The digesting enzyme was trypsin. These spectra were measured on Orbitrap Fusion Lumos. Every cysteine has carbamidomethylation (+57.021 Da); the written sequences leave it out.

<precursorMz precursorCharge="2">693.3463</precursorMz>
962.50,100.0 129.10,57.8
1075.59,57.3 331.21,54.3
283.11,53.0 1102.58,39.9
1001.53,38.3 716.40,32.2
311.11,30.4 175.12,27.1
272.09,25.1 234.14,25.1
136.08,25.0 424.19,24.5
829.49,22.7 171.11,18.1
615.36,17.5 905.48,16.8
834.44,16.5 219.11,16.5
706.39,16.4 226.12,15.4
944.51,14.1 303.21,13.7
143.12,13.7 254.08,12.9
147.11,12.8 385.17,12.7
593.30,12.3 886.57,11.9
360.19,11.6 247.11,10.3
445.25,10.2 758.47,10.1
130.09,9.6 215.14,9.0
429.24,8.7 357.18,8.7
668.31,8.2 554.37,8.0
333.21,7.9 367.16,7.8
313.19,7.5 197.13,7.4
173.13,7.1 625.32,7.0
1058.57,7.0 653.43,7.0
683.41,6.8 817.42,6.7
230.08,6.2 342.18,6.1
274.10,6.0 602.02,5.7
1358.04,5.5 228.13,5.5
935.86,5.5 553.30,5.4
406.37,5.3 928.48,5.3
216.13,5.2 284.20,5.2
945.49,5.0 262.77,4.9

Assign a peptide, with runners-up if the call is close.
M(+15.99)YLGAQLFDGVR (99%)

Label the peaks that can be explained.
* 136.08 = imm(Y)
* 143.12 = internal LG-CO
* 171.11 = internal LG
* 175.12 = y1
* 247.11 = b2-CH4SO
* 283.11 = a2
* 311.11 = b2
* 313.19 = internal AQL
* 331.21 = y3
* 360.19 = b3-CH4SO
* 424.19 = b3
* 593.30 = y5
* 706.39 = y6
* 817.42 = y7-NH3
* 834.44 = y7
* 905.48 = y8
* 962.50 = y9
* 1058.57 = y10-NH3
* 1075.59 = y10

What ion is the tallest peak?
Identity of m/z 962.50: y9 - the last 9 residues (GAQLFDGVR), charge 1+.

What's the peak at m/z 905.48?
m/z: 905.48 | Ion: y8 | Description: the last 8 residues (AQLFDGVR), charge 1+